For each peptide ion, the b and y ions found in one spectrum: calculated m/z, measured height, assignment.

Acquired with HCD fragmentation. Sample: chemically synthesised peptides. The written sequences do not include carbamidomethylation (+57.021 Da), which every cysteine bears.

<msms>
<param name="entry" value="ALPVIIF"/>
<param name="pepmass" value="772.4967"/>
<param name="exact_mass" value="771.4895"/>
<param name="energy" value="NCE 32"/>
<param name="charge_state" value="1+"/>
<mz_values>166.086 185.128 279.170 282.181 381.250 392.254 494.334 588.376 607.418</mz_values>
<intensity_values>20 80 70 410 999 40 519 180 70</intensity_values>
<ion>"y1" "b2" "y2" "b3" "b4" "y3" "b5" "y5" "b6"</ion>
</msms>

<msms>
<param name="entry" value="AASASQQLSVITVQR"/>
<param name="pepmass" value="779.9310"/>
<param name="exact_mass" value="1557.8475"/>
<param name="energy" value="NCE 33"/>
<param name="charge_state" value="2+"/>
<mz_values>143.081 175.119 230.114 301.151 303.178 388.183 402.246 503.294 516.241 616.378 644.300 715.446 757.384 802.478 915.562 943.484 1043.621 1171.679 1258.711 1329.749 1416.781</mz_values>
<intensity_values>120 250 310 90 190 60 140 490 80 400 50 260 50 999 729 30 609 340 440 70 50</intensity_values>
<ion>"b2" "y1" "b3" "b4" "y2" "b5" "y3" "y4" "b6" "y5" "b7" "y6" "b8" "y7" "y8" "b10" "y9" "y10" "y11" "y12" "y13"</ion>
</msms>

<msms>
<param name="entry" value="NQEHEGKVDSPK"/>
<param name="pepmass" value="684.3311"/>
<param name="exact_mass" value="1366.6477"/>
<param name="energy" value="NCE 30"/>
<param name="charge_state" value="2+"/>
<mz_values>147.113 243.109 244.166 331.198 372.151 446.225 498.759 509.210 545.293 562.752 563.280 611.278 627.310 638.253 673.388 695.274 730.409 823.369 859.452 922.438 996.511 1037.465 1124.497 1125.553</mz_values>
<intensity_values>260 729 999 969 330 270 390 320 250 100 350 130 220 310 40 40 589 160 589 100 889 480 400 659</intensity_values>
<ion>"y1" "b2" "y2" "y3" "b3" "y4" "y9²⁺" "b4" "y5" "b10²⁺" "y10²⁺" "b11²⁺" "y11²⁺" "b5" "y6" "b6" "y7" "b7" "y8" "b8" "y9" "b9" "b10" "y10"</ion>
</msms>

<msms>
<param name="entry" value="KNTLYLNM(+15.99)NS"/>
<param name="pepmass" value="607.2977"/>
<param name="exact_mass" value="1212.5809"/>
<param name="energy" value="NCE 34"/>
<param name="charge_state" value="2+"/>
<mz_values>220.093 243.145 344.193 367.128 457.277 481.171 497.755 620.340 733.424 847.467 994.503</mz_values>
<intensity_values>500 666 416 416 750 333 333 999 916 666 250</intensity_values>
<ion>"y2" "b2" "b3" "y3" "b4" "y4" "b8²⁺" "b5" "b6" "b7" "b8"</ion>
</msms>

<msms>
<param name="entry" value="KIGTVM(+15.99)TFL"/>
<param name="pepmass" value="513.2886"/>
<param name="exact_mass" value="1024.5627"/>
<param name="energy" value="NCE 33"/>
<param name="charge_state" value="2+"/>
<mz_values>132.102 242.186 279.170 299.208 323.683 374.207 380.218 400.255 447.741 499.324 527.253 646.359 747.407 894.475</mz_values>
<intensity_values>999 140 689 70 759 320 70 100 10 599 40 509 989 260</intensity_values>
<ion>"y1" "b2" "y2" "b3" "b6²⁺" "b7²⁺" "y3" "b4" "b8²⁺" "b5" "y4" "b6" "b7" "b8"</ion>
</msms>

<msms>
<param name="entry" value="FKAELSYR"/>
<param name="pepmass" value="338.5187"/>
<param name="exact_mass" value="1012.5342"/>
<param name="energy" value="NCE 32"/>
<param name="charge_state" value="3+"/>
<mz_values>175.119 276.171 338.182 347.208 425.214 476.250 538.298 667.341 738.378</mz_values>
<intensity_values>759 100 869 90 999 80 100 40 80</intensity_values>
<ion>"y1" "b2" "y2" "b3" "y3" "b4" "y4" "y5" "y6"</ion>
</msms>

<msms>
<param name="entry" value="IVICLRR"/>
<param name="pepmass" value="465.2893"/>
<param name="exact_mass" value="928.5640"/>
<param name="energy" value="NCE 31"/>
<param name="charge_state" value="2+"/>
<mz_values>175.119 213.160 302.671 326.244 359.213 408.747 444.304 486.274 599.359 604.335 717.419 755.460 816.487</mz_values>
<intensity_values>999 823 82 59 635 635 106 47 24 294 494 364 94</intensity_values>
<ion>"y1" "b2" "y4²⁺" "b3" "y5²⁺" "y6²⁺" "y3" "b4" "b5" "y4" "y5" "b6" "y6"</ion>
</msms>

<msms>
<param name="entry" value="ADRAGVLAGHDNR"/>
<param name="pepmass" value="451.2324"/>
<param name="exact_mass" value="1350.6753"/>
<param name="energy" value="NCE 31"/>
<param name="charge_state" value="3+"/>
<mz_values>175.119 187.071 271.128 285.653 289.162 299.638 335.157 342.195 343.172 377.714 391.699 404.189 414.210 469.744 471.231 474.754 505.262 532.268 541.248 570.299 583.313 589.289 598.269 640.826 669.306 683.383 754.421 782.390 811.442</mz_values>
<intensity_values>250 20 529 30 649 370 310 30 40 10 120 380 160 20 200 40 30 170 250 999 10 20 729 10 579 420 120 70 220</intensity_values>
<ion>"y1" "b2" "y4²⁺" "b6²⁺" "y2" "y5²⁺" "y6²⁺" "b7²⁺" "b3" "b8²⁺" "y7²⁺" "y3" "b4" "y9²⁺" "b5" "b10²⁺" "y10²⁺" "b11²⁺" "y4" "b6" "y11²⁺" "b12²⁺" "y5" "y12²⁺" "y6" "b7" "b8" "y7" "b9"</ion>
</msms>

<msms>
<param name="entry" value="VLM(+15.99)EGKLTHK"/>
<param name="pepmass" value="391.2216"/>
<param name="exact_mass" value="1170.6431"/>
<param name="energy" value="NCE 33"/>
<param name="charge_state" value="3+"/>
<mz_values>147.113 213.160 284.172 342.214 385.219 406.735 480.253 498.303 536.795 626.398 683.420 812.462 959.498</mz_values>
<intensity_values>999 150 589 120 470 120 589 480 430 80 799 899 120</intensity_values>
<ion>"y1" "b2" "y2" "y6²⁺" "y3" "y7²⁺" "y8²⁺" "y4" "y9²⁺" "y5" "y6" "y7" "y8"</ion>
</msms>

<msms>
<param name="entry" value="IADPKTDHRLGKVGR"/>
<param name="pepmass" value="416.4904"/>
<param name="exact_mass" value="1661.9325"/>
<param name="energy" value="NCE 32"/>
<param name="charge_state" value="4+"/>
<mz_values>175.119 185.128 232.140 300.155 308.195 331.209 393.259 422.918 455.269 461.788 493.611 516.325 517.290 519.302 569.826 629.409 633.873 682.399</mz_values>
<intensity_values>60 60 10 60 60 10 10 50 929 999 30 10 140 50 410 20 180 90</intensity_values>
<ion>"y1" "b2" "y2" "b3" "y8³⁺" "y3" "y7²⁺" "y11³⁺" "y12³⁺" "y8²⁺" "y13³⁺" "y5" "y14³⁺" "y9²⁺" "y10²⁺" "y6" "y11²⁺" "y12²⁺"</ion>
</msms>

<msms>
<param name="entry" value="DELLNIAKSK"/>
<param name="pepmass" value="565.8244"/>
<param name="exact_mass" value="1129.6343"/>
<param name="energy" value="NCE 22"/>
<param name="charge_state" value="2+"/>
<mz_values>147.113 234.145 245.077 330.706 358.161 362.240 387.248 433.277 443.790 471.245 508.311 546.361 585.288 660.404 698.372 769.409 773.488 886.572 897.504 984.536</mz_values>
<intensity_values>90 290 929 10 899 200 40 320 999 270 589 230 160 899 170 90 629 320 30 70</intensity_values>
<ion>"y1" "y2" "b2" "y6²⁺" "b3" "y3" "y7²⁺" "y4" "y8²⁺" "b4" "y9²⁺" "y5" "b5" "y6" "b6" "b7" "y7" "y8" "b8" "b9"</ion>
</msms>

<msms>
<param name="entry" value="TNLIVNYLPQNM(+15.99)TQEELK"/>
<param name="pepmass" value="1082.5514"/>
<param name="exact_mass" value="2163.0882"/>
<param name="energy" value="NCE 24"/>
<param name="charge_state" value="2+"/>
<mz_values>147.113 216.098 260.197 329.182 389.239 442.266 518.282 541.334 617.293 646.341 655.377 747.388 818.441 861.922 894.424 931.525 1008.467 1233.578 1346.662 1509.725 1623.768 1722.837 1835.921</mz_values>
<intensity_values>20 90 30 300 20 160 30 60 30 20 30 10 140 10 20 130 40 999 230 70 150 120 10</intensity_values>
<ion>"y1" "b2" "y2" "b3" "y3" "b4" "y4" "b5" "y10²⁺" "y5" "b6" "y6" "b7" "y14²⁺" "y7" "b8" "y8" "y10" "y11" "y12" "y13" "y14" "y15"</ion>
</msms>

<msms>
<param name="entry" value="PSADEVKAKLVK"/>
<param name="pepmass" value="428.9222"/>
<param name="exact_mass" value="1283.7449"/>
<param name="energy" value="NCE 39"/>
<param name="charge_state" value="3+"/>
<mz_values>147.113 185.092 246.181 256.129 343.750 359.265 371.156 393.284 463.751 487.360 500.199 515.319 520.293 550.837 558.397 594.353 599.267 686.492 785.561 914.603 1029.630</mz_values>
<intensity_values>999 360 420 120 70 180 390 60 20 100 150 70 10 40 250 60 20 180 60 20 40</intensity_values>
<ion>"y1" "b2" "y2" "b3" "y6²⁺" "y3" "b4" "y7²⁺" "b9²⁺" "y4" "b5" "y9²⁺" "b10²⁺" "y10²⁺" "y5" "y11²⁺" "b6" "y6" "y7" "y8" "y9"</ion>
</msms>